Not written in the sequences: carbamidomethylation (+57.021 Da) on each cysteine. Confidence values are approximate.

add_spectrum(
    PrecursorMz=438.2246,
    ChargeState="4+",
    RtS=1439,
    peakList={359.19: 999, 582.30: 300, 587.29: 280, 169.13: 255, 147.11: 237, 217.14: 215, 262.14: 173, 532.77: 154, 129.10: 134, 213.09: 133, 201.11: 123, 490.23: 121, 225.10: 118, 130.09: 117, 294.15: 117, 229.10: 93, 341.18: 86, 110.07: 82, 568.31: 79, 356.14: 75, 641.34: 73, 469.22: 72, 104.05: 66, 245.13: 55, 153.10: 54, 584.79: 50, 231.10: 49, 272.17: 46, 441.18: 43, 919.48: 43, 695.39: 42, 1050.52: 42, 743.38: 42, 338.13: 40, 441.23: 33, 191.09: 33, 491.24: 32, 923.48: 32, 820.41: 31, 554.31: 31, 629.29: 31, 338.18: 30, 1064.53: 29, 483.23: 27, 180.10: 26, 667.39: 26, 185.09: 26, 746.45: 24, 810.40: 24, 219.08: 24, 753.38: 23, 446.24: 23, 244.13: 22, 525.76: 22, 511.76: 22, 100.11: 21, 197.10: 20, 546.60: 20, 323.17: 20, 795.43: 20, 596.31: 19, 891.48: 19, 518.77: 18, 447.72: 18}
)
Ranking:
* LMSHLGRPDGVPMPDK (firm, 99%)
PTMs: none
Chemical formula: C75H124N22O22S2
Precursor error: -0.5 ppm
Intensity explained: 80%
Backbone bonds with an ion: 11 of 15
Observed mass: 1748.869 Da
Residues whose order the peaks leave open: L1-M2, S3-H4, G6-R7, P8-D9
Identified fragments: 147.11 y1, 262.14 y2, 359.19 y3, 180.10 y3++, 490.23 y4, 587.29 y5, 294.15 y5++, 743.38 y7, 584.79 y11++, 641.34 y12++, 753.38 y14++, 245.13 b2, 469.22 b4, 582.30 b5, 795.43 b7, 1064.53 b10, 532.77 b10++, 129.10 y1-H2O, 130.09 y1-NH3, 244.13 y2-H2O, 341.18 y3-H2O, 810.40 y15-NH3++, 217.14 a2, 441.23 a4, 185.09 PD-CO internal, 191.09 MS-CO internal, 197.10 SH-CO internal, 201.11 PM-CO internal, 213.09 PD internal, 219.08 MS internal, 225.10 SH internal, 229.10 PM internal, 338.13 MSH-H2O internal, 338.18 SHL internal, 356.14 MSH internal, 441.18 PMPD internal, 104.05 immonium M, 110.07 immonium H

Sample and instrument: Sampled organism(s): Homo sapiens. Conditions of this sample: clinical group: histologically normal; time: adult; material: monocytes; extract: basic reversed-phase peptide fractionation; method: basic reversed-phase fractionation, LTQ Orbitrap Velos; fraction: 21. Fragmentation mode: HCD.